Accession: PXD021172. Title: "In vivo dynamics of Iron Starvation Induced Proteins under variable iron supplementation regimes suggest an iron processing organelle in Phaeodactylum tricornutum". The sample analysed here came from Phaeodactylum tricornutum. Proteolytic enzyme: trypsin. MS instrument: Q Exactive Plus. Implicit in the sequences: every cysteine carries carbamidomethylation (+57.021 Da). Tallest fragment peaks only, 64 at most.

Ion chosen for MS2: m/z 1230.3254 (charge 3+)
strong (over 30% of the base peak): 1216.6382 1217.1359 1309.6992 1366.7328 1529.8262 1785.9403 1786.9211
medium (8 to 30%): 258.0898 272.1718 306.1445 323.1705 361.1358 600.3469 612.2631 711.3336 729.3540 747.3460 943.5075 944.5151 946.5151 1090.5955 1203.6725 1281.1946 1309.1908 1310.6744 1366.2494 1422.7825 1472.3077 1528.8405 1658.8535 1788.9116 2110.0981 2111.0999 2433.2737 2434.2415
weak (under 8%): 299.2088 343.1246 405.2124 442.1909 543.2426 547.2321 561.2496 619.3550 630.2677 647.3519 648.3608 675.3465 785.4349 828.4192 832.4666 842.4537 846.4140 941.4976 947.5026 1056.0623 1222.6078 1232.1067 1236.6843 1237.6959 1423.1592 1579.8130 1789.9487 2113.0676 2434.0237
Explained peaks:
272.1718  y2 +PR
600.3469  y6
943.5075  y9 +TLE
1090.5955  y10 +F
1203.6725  y11 +L
1528.8405  y14 +PEV
1785.9403  y16 +PC
2110.0981  y19 +PNL
1216.6382  y22^2+ +PPQ
1309.1908  y24^2+ +GK
547.2321  b6
747.3460  b8 +TV
846.4140  b9 +V
630.2677  b7-H2O
729.3540  b8-H2O
828.4192  b9-H2O
941.4976  b10-H2O
299.2088  int(LGK)
323.1705  int(PPQ)
361.1358  int(TSGD)
647.3519  int(PPQPNL)
944.5151  y9 13C
2111.0999  y19 13C
Best candidate: SVTSGDTVVLLGKPPQPNLPCPEVLFTLEGLSAPR
Assignment confidence: probable, 90%
Modifications: only the fixed ones
Formula: C165H270N42O51S
Theoretical neutral mass: 3687.9546 Da
Error: -0.1 ppm
Neutral mass: 3687.954 Da
Order not fixed by the main ion series: S1-D6, T7-V8, G12-K13, P14-Q16, P17-L19, P20-C21, P22-V24, T27-E29, G30-A33, P34-R35